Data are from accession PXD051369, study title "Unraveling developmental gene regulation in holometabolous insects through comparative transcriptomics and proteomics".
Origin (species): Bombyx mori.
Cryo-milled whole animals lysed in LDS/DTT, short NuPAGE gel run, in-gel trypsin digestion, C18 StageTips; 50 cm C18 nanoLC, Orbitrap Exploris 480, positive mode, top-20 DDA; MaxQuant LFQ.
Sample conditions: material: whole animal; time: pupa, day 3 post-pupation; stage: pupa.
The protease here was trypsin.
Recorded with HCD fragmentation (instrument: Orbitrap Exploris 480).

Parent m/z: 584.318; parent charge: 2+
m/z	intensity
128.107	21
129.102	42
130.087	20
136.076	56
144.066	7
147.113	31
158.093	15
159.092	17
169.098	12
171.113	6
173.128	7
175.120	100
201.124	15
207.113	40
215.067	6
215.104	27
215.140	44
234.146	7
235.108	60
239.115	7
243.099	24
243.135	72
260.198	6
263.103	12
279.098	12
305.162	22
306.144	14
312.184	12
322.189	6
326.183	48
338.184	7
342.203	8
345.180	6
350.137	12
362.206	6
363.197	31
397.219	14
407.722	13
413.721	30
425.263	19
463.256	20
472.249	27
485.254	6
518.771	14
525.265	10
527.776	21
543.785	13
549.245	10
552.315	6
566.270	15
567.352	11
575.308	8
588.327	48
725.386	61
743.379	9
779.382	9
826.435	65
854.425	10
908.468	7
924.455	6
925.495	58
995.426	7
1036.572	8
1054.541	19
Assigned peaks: immonium Y 136.076, y1-NH3 158.093, int VT-CO 173.128, y1 175.120, int VT 201.124, a2 215.140, int TH 239.115, b2 243.135, int VTH 338.184, b3 342.203, y5++ 363.197, y6++ 413.721, y3 425.263, y7++ 463.256, y8-H2O++ 518.771, y8++ 527.776, precursor-H2O++ 575.308, y4 588.327, y5 725.386, b6 743.379, y6 826.435, y7-NH3 908.468, y7 925.495, y8 1054.541
Putative IDs:
1. IEVTHYLHR [99%]
Modified residues: none | Formula: C53H82N16O14 | Share of listed intensity explained: 54% | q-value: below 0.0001 | Precursor neutral mass: 1166.621 Da | Residues the ladder does not order: L7-H8